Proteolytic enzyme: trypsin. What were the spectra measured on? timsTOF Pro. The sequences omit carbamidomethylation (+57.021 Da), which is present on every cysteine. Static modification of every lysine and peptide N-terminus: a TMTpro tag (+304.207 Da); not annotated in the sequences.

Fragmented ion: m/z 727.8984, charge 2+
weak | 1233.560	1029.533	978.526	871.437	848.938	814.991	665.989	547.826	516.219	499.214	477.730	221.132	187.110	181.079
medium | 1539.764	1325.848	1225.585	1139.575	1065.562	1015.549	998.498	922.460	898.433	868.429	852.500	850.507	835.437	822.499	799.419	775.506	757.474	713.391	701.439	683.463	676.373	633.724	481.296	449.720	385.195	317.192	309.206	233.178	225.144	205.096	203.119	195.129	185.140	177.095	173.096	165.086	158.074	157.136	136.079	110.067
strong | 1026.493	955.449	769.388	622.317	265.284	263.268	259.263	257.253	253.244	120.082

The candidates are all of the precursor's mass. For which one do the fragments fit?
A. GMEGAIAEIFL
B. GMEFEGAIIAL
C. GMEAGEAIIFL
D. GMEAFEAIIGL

B, sequence GMEFEGAIIAL. Matches among the b and y ions: 1 for A, 6 for B, 1 for C and 1 for D.

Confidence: 99%
Annotated peaks:
F immonium: 120.082
b7+: 1026.493
b3+: 622.317
b4+: 769.388
b6+: 955.449
a7+: 998.498
b8+: 1139.575
b5+: 898.433